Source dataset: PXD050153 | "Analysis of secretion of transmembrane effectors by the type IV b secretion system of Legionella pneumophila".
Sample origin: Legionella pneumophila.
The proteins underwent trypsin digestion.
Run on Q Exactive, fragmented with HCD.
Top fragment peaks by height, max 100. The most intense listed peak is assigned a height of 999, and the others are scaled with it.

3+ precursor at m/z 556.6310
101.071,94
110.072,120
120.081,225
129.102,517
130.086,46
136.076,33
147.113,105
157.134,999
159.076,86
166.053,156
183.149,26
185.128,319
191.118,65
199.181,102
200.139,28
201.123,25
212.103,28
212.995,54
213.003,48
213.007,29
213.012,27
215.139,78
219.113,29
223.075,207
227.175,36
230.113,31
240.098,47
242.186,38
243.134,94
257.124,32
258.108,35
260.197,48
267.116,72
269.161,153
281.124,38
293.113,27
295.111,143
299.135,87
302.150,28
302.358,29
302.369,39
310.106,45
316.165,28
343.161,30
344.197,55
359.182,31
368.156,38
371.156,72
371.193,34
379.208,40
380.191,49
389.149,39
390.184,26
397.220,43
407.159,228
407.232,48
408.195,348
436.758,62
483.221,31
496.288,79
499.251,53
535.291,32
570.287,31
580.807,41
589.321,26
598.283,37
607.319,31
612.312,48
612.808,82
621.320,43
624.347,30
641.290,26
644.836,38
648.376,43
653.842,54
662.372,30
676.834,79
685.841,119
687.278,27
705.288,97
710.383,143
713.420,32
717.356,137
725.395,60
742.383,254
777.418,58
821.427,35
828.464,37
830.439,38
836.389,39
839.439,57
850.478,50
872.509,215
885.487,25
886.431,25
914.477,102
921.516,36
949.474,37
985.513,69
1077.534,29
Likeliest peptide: AIIEQQAHEIQM[Oxidation]LK
Probability: 60%
Also possible: AILEQQAHEIQM[Oxidation]LK (35%)
The sequence fits with Ile and with Leu.
Peak annotations, taking the likeliest candidate: {"101.07": "Imm-Q", "110.07": "Imm-H", "129.10": "y1-18", "130.09": "y1-17", "147.11": "y1", "157.13": "a2", "185.13": "b2", "242.19": "y2-18", "260.20": "y2", "371.19": "IEQ internal", "380.19": "HEI internal", "407.23": "y3", "499.25": "IEQQ internal", "535.29": "y4", "589.32": "y10-64^2", "612.31": "y10-18^2", "612.81": "y10-17^2", "621.32": "y10^2", "648.38": "y5", "653.84": "y11-64^2", "676.83": "y11-18^2", "685.84": "y11^2", "710.38": "y12-64^2", "713.42": "y6-64", "742.38": "y12^2", "777.42": "y6", "850.48": "y7-64", "914.48": "y7", "921.52": "y8-64", "985.51": "y8"}